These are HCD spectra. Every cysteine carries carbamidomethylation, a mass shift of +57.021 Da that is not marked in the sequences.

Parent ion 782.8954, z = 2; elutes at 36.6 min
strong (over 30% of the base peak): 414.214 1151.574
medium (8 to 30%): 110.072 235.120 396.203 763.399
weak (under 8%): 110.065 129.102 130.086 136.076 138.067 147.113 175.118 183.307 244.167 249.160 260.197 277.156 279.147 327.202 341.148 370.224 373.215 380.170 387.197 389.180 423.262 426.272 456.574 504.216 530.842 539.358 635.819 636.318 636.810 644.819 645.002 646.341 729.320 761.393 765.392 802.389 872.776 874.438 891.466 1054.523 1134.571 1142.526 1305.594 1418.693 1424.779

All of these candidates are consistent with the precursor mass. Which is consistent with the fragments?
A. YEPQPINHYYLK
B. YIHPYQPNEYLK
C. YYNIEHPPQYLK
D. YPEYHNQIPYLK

The answer is B, YIHPYQPNEYLK.

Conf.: firm
Ions assigned:
110.072 → imm H
129.102 → y1-H2O
130.086 → y1-NH3
136.076 → imm Y
147.113 → y1
235.120 → int(HP)
249.160 → a2
260.197 → y2
277.156 → b2
341.148 → int(PNE)
389.180 → int(PYQ)
396.203 → b3-H2O
414.214 → b3
423.262 → y3
635.819 → y10-H2O++
636.318 → y10-H2O++ isotope
644.819 → y10++
729.320 → int(PYQPNE)
763.399 → y6
802.389 → b6
874.438 → y7-NH3
891.466 → y7
1054.523 → y8
1142.526 → b9
1151.574 → y9
1305.594 → b10